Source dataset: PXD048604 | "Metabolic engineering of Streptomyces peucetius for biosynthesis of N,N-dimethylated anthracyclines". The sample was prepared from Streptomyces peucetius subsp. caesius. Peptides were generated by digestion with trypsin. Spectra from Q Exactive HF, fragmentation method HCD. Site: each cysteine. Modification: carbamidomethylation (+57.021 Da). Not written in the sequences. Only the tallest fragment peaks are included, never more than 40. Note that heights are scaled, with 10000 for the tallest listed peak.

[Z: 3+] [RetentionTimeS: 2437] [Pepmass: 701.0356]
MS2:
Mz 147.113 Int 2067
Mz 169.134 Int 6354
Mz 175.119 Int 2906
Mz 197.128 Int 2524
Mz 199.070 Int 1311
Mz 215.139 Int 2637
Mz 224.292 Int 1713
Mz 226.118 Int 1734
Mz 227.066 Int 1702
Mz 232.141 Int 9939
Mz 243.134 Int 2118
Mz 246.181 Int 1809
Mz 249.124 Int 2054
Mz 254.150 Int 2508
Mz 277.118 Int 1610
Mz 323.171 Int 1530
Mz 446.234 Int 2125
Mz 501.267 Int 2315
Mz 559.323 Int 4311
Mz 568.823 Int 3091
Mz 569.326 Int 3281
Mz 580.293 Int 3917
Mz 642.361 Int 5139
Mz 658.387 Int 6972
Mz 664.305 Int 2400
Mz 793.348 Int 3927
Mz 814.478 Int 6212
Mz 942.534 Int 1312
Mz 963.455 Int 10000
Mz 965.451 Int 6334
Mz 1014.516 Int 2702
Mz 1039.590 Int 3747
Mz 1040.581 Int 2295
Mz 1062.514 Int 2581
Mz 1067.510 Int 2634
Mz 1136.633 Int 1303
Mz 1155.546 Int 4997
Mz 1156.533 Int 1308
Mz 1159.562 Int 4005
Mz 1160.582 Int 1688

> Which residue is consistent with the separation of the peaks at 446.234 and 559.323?
The match is leucine or isoleucine (L/I): gap 113.089, residue mass 113.084.

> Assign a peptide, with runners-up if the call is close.
FEGPPTHGAAPPQGVVLVDGR
Confidence: 0.99

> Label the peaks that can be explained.
175.119 y1+; 232.141 y2+; 446.234 y4+; 559.323 y5+; 658.387 y6+; 814.478 y8+; 942.534 y9+; 1039.590 y10+; 1136.633 y11+; 568.823 y11++; 277.118 b2+; 965.451 b10+; 1062.514 b11+; 1159.562 b12+; 664.305 b14-NH3++; 249.124 a2+; 226.118 internal-PQ; 323.171 internal-PPQ; 569.326 y11++ 13C

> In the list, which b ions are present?
b2, b10, b11 and b12.

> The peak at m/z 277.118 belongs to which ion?
The m/z 277.118 peak is b2+, meaning the first 2 residues (FE), charge 1+.

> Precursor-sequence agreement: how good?
Using the theoretical m/z of 701.0324, one obtains an error of +4.6 ppm.